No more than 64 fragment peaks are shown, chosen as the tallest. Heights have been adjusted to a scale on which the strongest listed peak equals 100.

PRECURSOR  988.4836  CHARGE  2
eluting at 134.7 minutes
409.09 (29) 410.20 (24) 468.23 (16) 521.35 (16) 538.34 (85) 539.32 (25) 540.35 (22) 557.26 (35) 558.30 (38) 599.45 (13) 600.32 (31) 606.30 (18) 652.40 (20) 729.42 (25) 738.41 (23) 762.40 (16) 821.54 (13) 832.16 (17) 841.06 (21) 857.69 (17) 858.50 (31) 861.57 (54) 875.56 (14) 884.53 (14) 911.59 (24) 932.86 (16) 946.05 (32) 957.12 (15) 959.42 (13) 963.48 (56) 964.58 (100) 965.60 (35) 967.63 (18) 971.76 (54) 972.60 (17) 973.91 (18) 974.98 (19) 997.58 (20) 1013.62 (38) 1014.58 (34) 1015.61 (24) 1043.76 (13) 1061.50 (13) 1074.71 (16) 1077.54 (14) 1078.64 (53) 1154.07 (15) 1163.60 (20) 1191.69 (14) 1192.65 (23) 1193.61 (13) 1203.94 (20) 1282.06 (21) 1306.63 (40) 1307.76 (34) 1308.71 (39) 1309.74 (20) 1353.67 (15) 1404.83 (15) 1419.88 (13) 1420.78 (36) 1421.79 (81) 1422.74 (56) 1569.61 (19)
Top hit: (+43.01)-LVTEALDNNPQSIEDFK
Probability: 60%
Fragment annotation: 409.09: y3; 468.23: b4-H2O; 538.34: y4; 557.26: b5; 652.40: b6-H2O; 738.41: y6; 963.48: y8; 1013.62: b9; 1077.54: y9; 1191.69: y10; 1306.63: y11; 1307.76: y11 13C; 1419.88: y12; 1420.78: b13-H2O

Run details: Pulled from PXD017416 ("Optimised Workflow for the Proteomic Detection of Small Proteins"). Sample from Bacillus subtilis subsp. subtilis str. 168. The sample: strain: 168 trp+; material: cells; extract: Lys-C digest; method: LTQ Orbitrap Elite, CID. Fragmentation: CID. MS2 resolution: low (0.5 m/z tolerance).